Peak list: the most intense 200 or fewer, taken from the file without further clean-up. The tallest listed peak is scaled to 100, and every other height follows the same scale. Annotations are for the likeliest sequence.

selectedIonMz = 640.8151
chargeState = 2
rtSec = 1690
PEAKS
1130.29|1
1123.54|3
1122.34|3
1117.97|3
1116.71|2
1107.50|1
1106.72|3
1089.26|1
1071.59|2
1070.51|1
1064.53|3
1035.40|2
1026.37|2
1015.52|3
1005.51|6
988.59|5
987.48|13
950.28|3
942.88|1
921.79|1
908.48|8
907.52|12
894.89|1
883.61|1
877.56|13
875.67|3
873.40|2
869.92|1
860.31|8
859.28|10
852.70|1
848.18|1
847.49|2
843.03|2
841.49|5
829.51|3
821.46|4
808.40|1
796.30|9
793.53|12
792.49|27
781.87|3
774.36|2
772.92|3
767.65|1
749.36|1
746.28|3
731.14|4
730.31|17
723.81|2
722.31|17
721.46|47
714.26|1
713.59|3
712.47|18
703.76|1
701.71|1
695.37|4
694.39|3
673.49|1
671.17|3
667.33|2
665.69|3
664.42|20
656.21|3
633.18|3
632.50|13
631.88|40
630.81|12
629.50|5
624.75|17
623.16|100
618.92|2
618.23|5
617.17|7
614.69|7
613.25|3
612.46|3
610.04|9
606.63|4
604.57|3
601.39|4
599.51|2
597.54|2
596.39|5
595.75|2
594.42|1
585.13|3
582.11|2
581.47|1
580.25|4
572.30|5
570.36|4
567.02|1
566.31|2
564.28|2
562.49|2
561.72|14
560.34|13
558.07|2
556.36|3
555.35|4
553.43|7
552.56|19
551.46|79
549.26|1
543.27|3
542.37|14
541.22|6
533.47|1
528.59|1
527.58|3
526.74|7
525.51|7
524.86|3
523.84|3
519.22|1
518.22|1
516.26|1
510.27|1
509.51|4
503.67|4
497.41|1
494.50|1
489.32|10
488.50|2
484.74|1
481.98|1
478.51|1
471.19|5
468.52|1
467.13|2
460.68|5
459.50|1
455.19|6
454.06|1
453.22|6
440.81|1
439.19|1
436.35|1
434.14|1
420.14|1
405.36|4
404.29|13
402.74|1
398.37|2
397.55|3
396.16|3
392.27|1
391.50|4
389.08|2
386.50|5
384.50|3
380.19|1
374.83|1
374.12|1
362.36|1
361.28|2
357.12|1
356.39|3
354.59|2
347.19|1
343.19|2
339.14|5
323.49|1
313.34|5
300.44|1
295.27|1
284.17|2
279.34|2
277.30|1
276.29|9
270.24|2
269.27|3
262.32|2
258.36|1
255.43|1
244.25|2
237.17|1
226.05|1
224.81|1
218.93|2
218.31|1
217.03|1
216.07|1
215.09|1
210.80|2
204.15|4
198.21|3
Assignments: y(4) 551.46 | y(6) 721.46 | prec-18^2 631.88 | y(7) 792.49 | y(5) 664.42 | y(4)+i 552.56 | b(8)-18 712.47 | y(6)+i 722.31 | b(8) 730.31 | b(6)-18 542.37 | y(10)^2 561.72 | b(6) 560.34 | b(9) 877.56 | y(3) 404.29 | b(10)-18 987.48 | y(7)+i 793.53 | y(8) 907.52 | b(5) 489.32 | y(2) 276.29 | y(8)+i 908.48 | b(10) 1005.51 | b(5)-18 471.19 | b(8)+i 731.14 | y(3)+i 405.36 | b(8)-18+i 713.59
Match: GTSQDAGIFQTR, probability 99%
Modified residues: none | Precursor mass error: -0.0 ppm | Intensity explained: 45% | Observed mass: 1279.616 Da

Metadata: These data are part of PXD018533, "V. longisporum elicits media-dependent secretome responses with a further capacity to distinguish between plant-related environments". Species: Verticillium longisporum. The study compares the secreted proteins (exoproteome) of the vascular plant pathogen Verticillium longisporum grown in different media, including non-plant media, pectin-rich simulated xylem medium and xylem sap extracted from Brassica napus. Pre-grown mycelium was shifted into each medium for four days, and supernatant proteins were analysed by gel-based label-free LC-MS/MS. Sample details: strain: Vl43; material: culture supernatant (exoproteome); medium: simulated xylem medium; time: 4 days in test medium after 4 days pre-culture. Digestion enzyme: trypsin. The spectra come from LTQ Orbitrap Velos, and fragmentation was by CID. MS2 resolution: low (0.5 m/z tolerance).